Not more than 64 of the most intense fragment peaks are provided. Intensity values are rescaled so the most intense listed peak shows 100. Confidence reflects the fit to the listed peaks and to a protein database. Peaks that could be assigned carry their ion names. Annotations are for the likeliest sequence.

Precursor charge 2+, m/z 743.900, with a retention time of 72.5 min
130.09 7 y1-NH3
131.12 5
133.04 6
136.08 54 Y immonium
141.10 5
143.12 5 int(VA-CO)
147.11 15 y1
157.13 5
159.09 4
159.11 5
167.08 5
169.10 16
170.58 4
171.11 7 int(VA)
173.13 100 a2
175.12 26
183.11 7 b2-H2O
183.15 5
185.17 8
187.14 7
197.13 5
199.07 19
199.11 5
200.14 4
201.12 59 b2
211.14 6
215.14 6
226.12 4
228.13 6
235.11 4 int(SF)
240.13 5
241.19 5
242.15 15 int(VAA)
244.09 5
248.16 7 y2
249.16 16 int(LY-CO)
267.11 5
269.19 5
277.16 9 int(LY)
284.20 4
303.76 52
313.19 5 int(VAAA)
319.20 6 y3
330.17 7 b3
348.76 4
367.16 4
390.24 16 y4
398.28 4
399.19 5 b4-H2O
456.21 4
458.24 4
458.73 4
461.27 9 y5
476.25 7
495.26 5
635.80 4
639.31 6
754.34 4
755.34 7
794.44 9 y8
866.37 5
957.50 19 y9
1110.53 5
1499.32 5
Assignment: SLESLYSFVAAATK
Confidence in the match: very strong
Could also be: none found
Modifications: none
Elemental formula: C68H107N15O22
Theoretical neutral mass: 1485.7715 Da
Explained intensity: 55%
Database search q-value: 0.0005
Protein match: Plectin (PLEC, A0A9L0RSR0)
Location: 844-857
Organism: Equus caballus
Neutral mass: 1485.785 Da
Residues the ladder does not order: S1-L2, S4-L5, S7-V9

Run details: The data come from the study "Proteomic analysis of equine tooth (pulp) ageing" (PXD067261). Sample: Equus caballus. The sample: material: dental pulp of cheek tooth; extract: guanidine hydrochloride extract. Cleavage enzyme: trypsin. Acquired on Q Exactive HF.